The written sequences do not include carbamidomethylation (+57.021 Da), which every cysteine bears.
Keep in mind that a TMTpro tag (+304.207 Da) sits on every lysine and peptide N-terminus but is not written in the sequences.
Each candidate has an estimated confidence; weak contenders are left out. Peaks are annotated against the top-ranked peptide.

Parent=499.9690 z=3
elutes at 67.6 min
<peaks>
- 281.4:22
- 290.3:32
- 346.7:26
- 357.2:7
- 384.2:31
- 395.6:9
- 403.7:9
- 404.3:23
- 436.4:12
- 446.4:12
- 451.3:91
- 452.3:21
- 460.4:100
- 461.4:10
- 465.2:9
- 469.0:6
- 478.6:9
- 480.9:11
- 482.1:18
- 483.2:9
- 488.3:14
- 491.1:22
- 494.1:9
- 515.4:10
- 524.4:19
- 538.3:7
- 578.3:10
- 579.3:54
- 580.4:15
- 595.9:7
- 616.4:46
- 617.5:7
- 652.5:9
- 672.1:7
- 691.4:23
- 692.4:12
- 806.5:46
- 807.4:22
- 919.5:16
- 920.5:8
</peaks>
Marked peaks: y(1)+ +K = 451.3, y(2)+ +Q = 579.3, y(2)++ = 290.3, y(3)+ +L = 692.4, b(2)+ +WS = 578.3, b(3)+ +I = 691.4, b(4)+ +D = 806.5, b(4)++ = 403.7, b(5)+ +L = 919.5, b(5)++ = 460.4, b(6)++ +Q = 524.4, b(6)-H2O++ = 515.4, prec-H2O+++ = 494.1, y(1)+ M+1 = 452.3, y(2)+ M+1 = 580.4
Interpretation: WSIDLQK - 0.98
Modified residues: only the fixed ones | Mass error: +0.2 ppm | Explained intensity: 56% | Organism: Homo sapiens | Order not shown by the fragments: W1-S2

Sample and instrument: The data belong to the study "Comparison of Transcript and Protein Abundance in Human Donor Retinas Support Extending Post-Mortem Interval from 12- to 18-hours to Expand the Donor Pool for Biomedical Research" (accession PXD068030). Origin (species): Homo sapiens. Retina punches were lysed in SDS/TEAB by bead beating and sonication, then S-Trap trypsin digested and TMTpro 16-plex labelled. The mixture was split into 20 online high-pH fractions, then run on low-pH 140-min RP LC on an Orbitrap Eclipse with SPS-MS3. Sample conditions: material: retina (macular punch inferior to fovea); mixed in multiplex: post-mortem interval 12 h and 18 h, 7 donors; fraction: high pH fraction 33% acetonitrile. Enzyme used for proteolysis: trypsin. Mass spectrometer: Orbitrap Eclipse. Fragmentation method: CID. Low-resolution MS/MS; allow 0.5 m/z on fragment masses.